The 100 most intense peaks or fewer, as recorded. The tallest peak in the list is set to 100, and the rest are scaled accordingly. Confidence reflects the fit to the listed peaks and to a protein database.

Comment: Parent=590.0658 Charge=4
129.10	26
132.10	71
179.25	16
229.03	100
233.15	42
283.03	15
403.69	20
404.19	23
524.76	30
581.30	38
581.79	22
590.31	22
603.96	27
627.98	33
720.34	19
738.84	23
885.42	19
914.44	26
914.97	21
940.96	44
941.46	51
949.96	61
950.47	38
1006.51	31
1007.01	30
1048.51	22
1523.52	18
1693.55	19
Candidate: KRYNEDLELEDAIHTAILTL
Confidence: 90%
Other possibilities: none
Mods: none | Formula: C104H169N27O35 | Share of listed intensity explained: 60% | Cleavages seen: 9 of 19 | Source protein: Proteasome subunit alpha type-2 (PSMA2, P25787) | Protein's organism: Homo sapiens | Neutral mass: 2356.234 Da | Order taken from the database: K1-D6, L7-E8, E10-A12, I13-T15
Explained peaks:
132.10 y1
233.15 y2
403.69 b6^2
524.76 b8^2
581.30 b9^2
581.79 b9^2 13C
738.84 b12^2
914.44 b15^2
940.96 b16-H2O^2
941.46 b16-H2O^2 13C
949.96 b16^2
950.47 b16^2 13C
1006.51 b17^2
1007.01 b17^2 13C
1048.51 b8

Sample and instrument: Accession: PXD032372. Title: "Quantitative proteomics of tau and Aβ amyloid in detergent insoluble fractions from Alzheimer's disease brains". The sample under study is from Homo sapiens. Enzymatic digestion was performed using Lys-N. Spectra were acquired by HCD fragmentation; the instrument was Orbitrap Eclipse.